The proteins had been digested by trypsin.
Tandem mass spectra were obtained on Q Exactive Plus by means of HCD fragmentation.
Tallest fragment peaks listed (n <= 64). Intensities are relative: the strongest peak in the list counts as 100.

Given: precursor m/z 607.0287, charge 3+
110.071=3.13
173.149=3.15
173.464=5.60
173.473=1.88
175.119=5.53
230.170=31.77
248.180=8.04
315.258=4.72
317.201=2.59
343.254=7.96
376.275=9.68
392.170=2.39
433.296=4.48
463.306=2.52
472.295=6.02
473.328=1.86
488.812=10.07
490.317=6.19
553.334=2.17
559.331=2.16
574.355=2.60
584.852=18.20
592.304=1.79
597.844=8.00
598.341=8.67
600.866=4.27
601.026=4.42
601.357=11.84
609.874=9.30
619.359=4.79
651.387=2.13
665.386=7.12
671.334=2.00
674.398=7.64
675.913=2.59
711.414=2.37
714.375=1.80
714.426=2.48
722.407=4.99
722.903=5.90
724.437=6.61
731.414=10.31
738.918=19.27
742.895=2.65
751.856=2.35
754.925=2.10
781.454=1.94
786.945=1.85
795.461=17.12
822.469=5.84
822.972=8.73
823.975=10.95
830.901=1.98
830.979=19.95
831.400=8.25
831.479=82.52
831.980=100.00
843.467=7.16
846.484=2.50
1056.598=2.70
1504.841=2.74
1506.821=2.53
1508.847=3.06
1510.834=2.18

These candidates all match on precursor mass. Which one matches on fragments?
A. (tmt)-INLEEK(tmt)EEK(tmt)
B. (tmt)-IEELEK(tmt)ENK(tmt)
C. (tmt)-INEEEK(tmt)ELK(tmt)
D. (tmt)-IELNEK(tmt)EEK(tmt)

The answer is B. How many b and y ions match? 4 for A, 15 for B, 5 for C and 6 for D.

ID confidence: secure
Fragment annotation: [(230.170, "tag ion"), (315.258, "a1"), (343.254, "b1"), (376.275, "y1"), (472.295, "b2"), (488.812, "y4++"), (490.317, "y2"), (553.334, "y5++"), (600.866, "b6++"), (601.026, "p-H2O+++"), (601.357, "p-NH3+++"), (609.874, "y6++"), (619.359, "y3"), (665.386, "b7++"), (674.398, "y7++"), (714.426, "b4"), (722.407, "b8++"), (722.903, "b8++ 13C"), (738.918, "y8++"), (843.467, "b5")]